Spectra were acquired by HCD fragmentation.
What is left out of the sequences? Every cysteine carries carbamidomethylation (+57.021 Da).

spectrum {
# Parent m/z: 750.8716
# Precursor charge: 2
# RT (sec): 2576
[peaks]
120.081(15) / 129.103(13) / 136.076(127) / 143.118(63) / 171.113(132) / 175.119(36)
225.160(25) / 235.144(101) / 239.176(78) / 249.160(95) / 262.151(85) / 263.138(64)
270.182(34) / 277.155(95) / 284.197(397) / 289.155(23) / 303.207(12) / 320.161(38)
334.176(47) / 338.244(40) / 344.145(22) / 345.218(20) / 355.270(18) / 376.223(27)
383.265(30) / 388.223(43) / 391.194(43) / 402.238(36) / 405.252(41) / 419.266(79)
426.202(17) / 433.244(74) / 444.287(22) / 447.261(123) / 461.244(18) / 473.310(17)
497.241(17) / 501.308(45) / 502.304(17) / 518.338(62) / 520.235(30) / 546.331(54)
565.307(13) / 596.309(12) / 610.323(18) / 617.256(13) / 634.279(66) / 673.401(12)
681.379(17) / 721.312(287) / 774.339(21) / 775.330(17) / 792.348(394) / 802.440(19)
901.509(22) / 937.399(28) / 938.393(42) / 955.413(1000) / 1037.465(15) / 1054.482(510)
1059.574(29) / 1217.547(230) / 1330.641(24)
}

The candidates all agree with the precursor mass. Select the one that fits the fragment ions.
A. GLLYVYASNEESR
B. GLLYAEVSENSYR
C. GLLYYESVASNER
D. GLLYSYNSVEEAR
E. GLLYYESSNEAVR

Best fit: A
The matched b and y ions number 15 for A, 7 for B, 8 for C, 7 for D and 9 for E.

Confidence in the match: 99%
What each peak is: y8+ 955.413, y9+ 1054.482, b3+ 284.197, y7+ 792.348, y6+ 721.312, y10+ 1217.547, b2+ 171.113, Y immonium 136.076, b4+ 447.261, YV-CO internal 235.144, LY-CO internal 249.160, LY internal 277.155, y2+ 262.151, a4+ 419.266, y5+ 634.279, YV internal 263.138, a2+ 143.118, a5+ 518.338, b5+ 546.331, VYA internal 334.176, y3+ 391.194, y8-NH3+ 938.393, y1+ 175.119, y4+ 520.235, y8-H2O+ 937.399, LYV internal 376.223, y11+ 1330.641, y7-H2O+ 774.339, YVYA internal 497.241, YVY internal 426.202, y7-NH3+ 775.330, y5-NH3+ 617.256